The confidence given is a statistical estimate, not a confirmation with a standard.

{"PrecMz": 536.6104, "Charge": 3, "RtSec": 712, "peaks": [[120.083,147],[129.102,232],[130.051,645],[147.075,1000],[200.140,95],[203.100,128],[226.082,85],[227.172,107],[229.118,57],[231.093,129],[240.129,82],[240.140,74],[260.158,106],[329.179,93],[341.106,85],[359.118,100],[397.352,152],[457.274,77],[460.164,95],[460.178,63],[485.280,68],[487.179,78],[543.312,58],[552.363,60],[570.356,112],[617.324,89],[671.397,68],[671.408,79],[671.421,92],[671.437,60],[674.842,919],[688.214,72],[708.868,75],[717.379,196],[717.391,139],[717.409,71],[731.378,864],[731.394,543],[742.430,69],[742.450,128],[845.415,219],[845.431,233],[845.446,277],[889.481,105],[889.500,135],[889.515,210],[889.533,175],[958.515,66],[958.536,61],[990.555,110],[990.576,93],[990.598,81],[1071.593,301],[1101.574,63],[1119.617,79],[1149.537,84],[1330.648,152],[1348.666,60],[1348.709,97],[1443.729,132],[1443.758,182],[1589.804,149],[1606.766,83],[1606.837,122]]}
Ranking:
1) HNVKILDLGENDLQ (confidence 90%)
Mods: none; Monoisotopic mass: 1606.8315 Da; Cleavages seen: 6 of 13; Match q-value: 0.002; Organism: Homo sapiens; Order not shown by the fragments: H1-K4, I5-G9
Marked peaks: 130.051 (y1-NH3) | 147.075 (y1) | 240.140 (b4 2+) | 260.158 (y2) | 341.106 (internal-END-H2O) | 359.118 (internal-END) | 617.324 (b11 2+) | 674.842 (b12 2+) | 731.394 (b13 2+) | 990.576 (b9) | 1119.617 (b10) | 1330.648 (b12-H2O) | 1348.666 (b12) | 1443.758 (b13-H2O)

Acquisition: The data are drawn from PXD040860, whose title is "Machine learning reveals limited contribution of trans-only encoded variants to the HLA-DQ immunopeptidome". Sampled organism(s): Homo sapiens. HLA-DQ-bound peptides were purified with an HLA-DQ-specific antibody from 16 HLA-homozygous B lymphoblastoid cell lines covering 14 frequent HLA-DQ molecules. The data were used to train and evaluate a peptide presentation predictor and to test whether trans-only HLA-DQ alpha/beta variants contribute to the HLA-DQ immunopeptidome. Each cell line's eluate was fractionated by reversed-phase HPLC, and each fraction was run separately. HLA-DQ affinity purification with SPVL3 antibody from cell pellets, acid elution, offline C18 RP-HPLC fractionation at pH 2 (2-min fractions), with iRT peptides added; nanoLC C18 gradient, TripleTOF 5600, positive mode IDA with CID. Experimental condition: run type: fraction series; strain: IHW09004; material: HLA-homozygous B lymphoblastoid cells; medium: RPMI with 15% fetal bovine serum and sodium pyruvate; extract: HLA-DQ-bound peptides (SPVL3 antibody affinity eluate); fraction: RP-HPLC fraction 19. Protease treatment was omitted before the peptides were measured. Acquisition was done on TripleTOF 5600.